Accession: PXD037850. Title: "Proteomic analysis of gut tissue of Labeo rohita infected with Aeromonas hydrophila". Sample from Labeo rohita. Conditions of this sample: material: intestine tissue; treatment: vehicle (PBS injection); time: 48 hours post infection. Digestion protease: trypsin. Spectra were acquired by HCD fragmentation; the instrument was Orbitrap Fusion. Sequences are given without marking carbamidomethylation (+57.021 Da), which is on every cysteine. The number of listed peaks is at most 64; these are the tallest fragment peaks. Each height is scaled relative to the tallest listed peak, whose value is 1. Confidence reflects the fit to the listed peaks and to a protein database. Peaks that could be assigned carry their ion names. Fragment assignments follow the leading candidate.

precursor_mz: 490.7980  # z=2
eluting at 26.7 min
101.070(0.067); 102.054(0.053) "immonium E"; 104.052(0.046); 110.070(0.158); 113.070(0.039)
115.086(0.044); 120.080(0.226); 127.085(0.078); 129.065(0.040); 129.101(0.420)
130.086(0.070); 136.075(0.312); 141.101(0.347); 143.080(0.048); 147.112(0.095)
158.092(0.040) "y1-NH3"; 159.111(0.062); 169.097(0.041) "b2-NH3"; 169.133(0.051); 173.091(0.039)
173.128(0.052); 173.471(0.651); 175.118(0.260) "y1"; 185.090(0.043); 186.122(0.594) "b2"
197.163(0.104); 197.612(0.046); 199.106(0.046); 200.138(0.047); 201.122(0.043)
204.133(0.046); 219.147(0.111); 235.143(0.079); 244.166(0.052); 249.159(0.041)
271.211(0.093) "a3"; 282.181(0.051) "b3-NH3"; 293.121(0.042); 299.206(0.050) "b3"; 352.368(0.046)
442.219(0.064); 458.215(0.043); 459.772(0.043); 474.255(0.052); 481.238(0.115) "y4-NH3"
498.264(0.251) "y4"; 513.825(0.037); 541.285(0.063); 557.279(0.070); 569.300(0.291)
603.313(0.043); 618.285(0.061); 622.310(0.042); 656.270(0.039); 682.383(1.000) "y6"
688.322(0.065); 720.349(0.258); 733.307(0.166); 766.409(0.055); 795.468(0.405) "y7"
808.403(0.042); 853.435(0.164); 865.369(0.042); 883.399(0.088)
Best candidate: KGIALPEPR
How sure: 0.95
Molecular formula: C44H77N13O12 | Calculated monoisotopic mass: 979.5815 Da | Precursor error: -0.0 ppm | Matched intensity: 36% | Backbone bonds with an ion: 4 of 8 | Taxon: Labeo rohita | Neutral mass: 979.581 Da